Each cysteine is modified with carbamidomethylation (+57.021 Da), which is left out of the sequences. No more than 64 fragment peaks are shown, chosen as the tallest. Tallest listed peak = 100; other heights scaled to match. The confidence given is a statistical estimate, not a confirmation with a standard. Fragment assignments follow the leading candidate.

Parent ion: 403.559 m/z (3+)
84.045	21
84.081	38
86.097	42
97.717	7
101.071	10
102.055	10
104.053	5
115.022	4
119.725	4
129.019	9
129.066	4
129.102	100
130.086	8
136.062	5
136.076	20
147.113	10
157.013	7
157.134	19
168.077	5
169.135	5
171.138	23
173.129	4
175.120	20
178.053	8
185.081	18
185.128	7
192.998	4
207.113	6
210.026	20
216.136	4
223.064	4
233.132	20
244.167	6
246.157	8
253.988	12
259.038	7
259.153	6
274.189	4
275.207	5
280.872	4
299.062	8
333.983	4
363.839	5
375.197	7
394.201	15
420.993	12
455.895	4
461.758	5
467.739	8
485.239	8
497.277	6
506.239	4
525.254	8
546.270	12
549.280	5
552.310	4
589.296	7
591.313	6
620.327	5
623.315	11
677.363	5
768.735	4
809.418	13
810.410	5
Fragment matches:
84.05,imm. E-H2O
84.08,imm. K-NH3
86.10,imm. L/I
101.07,imm. Q
102.06,imm. E
129.10,y_1-H2O
130.09,y_1-NH3
136.08,imm. Y
147.11,y_1
216.14,b_2
275.21,y_2
461.76,y_7^2
467.74,b_8^2
497.28,y_8^2
552.31,y_4
809.42,y_6
Top candidate: SKAIEQNYKK
Certainty: 0.99
Modifications: none; Molecular formula: C53H89N15O17; Theoretical neutral mass: 1207.6561 Da; Bond coverage: 6 of 9; Precursor neutral mass: 1207.655 Da; Residues whose order the peaks leave open: S1-K2, E5-Q6, N7-Y8

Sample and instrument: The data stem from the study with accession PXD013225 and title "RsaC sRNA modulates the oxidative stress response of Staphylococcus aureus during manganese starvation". Biological source: Staphylococcus aureus. Cytoplasmic protein extracts from cells grown 6 h, trypsin digestion, label-free spectral count nanoLC-MS/MS (TripleTOF 5600 or Q Exactive), in triplicate. The sample: material: cytoplasmic proteins; method: label-free nanoLC-MS/MS. Digest: trypsin.